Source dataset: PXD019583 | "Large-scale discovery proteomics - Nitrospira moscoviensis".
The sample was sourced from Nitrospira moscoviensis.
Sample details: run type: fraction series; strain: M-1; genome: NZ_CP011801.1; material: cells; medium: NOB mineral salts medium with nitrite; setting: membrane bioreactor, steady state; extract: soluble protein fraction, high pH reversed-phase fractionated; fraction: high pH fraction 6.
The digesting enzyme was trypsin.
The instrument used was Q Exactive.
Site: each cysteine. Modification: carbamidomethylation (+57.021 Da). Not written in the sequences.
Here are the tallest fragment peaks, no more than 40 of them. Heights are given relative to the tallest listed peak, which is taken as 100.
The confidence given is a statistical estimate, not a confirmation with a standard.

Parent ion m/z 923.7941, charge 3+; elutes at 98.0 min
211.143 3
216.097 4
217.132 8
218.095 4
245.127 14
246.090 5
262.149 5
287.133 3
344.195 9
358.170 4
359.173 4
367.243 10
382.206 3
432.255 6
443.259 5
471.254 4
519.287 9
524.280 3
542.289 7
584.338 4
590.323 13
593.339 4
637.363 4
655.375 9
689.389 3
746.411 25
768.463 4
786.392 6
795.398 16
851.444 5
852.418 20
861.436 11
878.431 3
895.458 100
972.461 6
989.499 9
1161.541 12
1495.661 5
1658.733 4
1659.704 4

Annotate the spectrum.
216.097 (ASG internal), 245.127 (y_2-NH3), 262.149 (y_2), 287.133 (SQA internal), 344.195 (PFV internal), 358.170 (SQAA internal), 432.255 (y_4), 519.287 (y_5), 584.338 (b_6), 590.323 (y_6), 637.363 (b_7-H2O), 655.375 (b_7), 689.389 (y_7), 746.411 (y_8), 768.463 (b_8), 861.436 (y_9), 972.461 (y_10-NH3), 989.499 (y_10), 1161.541 (y_12), 1495.661 (y_15), 1658.733 (y_16)

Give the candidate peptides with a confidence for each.
LAISQAAIPFVYGNYGDQN[Deamidated]GVASGLSR, high, 99%

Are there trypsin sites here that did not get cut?
The peptide contains none.

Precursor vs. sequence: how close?
The m/z calculates to 923.7996, so the error is -5.9 ppm.

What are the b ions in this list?
b6, b7 and b8.